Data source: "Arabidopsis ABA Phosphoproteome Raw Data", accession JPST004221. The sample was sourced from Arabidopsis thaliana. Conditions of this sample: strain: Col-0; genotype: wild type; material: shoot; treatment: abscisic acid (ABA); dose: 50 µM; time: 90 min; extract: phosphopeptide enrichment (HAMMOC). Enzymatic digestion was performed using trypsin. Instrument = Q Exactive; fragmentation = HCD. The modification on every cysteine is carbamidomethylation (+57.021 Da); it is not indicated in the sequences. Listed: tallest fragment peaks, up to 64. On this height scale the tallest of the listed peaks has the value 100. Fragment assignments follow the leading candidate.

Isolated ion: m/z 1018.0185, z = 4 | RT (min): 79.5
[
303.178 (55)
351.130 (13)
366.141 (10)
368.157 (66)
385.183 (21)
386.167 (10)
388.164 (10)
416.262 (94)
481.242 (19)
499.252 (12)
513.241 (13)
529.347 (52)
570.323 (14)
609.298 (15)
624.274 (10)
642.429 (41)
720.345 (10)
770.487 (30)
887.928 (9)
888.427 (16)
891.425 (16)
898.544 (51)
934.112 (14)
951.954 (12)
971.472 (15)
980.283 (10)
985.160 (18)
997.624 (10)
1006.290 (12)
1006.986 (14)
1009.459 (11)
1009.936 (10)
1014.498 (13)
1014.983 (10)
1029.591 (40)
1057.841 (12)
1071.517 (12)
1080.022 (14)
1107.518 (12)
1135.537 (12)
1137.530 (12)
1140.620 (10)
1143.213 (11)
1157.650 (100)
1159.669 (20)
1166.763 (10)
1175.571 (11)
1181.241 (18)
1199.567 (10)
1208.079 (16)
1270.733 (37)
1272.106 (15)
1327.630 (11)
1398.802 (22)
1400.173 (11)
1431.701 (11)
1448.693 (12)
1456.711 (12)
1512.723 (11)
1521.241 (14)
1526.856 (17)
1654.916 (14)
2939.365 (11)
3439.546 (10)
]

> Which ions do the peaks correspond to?
y2 +QR: 303.178
y3 +L: 416.262
y4 +L: 529.347
y5 +L: 642.429
y6 +Q: 770.487
y7 +Q: 898.544
y8 +M: 1029.591
y9 +Q: 1157.650
y10 +I: 1270.733
y11 +Q: 1398.802
y12 +Q: 1526.856
y13 +Q: 1654.916
b3 +EQQ: 386.167
b4 +L: 499.252
b9: 1107.518
b12 +PQV: 1431.701
b15++ +SQQ: 887.928
b16++ +Q: 951.954
b18++ +QQ: 1080.022
b20++ +QQ: 1208.079
b21++ +Q: 1272.106
b23++ +QQ: 1400.173
b24++ +I: 1456.711
y9-NH3: 1140.620
b3-H2O: 368.157
b4-H2O: 481.242
b5-H2O: 609.298
b17-H2O++: 1006.986
b18-NH3++: 1071.517
b19-NH3++: 1135.537
b20-NH3++: 1199.567
b22-NH3++: 1327.630
internal QQQ: 385.183
internal QMQ: 388.164
internal QQQQ: 513.241
b15++ 13C: 888.427

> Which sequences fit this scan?
EQQLQQSQHPQVSQQQQQQQQQQIQMQQLLLQR
Chance of being right: 0.99

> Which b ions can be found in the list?
b3, b4, b9, b12, b15, b16, b18, b20, b21, b23 and b24.